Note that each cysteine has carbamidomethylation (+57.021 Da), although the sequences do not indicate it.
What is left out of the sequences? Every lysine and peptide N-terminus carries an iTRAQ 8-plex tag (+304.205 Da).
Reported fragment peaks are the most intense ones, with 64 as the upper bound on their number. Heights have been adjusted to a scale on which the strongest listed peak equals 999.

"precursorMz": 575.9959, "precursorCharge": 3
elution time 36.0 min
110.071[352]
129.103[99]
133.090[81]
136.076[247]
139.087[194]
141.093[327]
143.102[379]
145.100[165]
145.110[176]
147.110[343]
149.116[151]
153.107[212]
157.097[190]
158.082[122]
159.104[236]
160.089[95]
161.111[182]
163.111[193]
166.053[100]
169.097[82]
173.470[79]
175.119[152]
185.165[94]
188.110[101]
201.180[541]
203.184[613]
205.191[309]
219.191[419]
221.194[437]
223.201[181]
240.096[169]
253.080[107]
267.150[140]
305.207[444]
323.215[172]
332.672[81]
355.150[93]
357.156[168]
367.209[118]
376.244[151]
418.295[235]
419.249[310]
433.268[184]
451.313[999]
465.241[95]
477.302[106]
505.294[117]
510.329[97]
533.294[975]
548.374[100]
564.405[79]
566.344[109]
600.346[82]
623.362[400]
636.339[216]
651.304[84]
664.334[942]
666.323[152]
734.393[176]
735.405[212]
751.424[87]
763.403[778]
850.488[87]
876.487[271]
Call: NNMVIVQGDK 99%
PTMs: only the fixed ones; Molecular formula: C60[13C]14H128N20[15N]2O22S; Theoretical neutral mass: 1724.9705 Da; Mass error: -2.7 ppm; Share of listed intensity explained: 38%; Cleavages seen: 9 of 9; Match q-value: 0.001; Observed mass: 1724.966 Da; Order taken from the database: none
Explained peaks: 451.313 is y1+, 566.344 is y2+, 623.362 is y3+, 751.424 is y4+, 850.488 is y5+, 419.249 is b1+, 533.294 is b2+, 664.334 is b3+, 763.403 is b4+, 876.487 is b5+, 734.393 is y4-NH3+, 367.209 is y4-H2O++, 505.294 is a2+, 636.339 is a3+, 735.405 is a4+

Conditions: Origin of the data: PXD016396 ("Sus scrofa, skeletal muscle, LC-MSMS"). The biological material was derived from Sus scrofa domesticus. Recorded for this sample: run type: fraction series; strain: Duroc x Landrace x Large White crossbred; material: longissimus dorsi skeletal muscle; multiplexed diets: control (1.31% lysine), lysine deficiency (0.83% lysine), lysine rescue, pooled reference; fraction: 12. Protease for the digest: trypsin. Note that the data were acquired on Orbitrap Fusion with HCD fragmentation.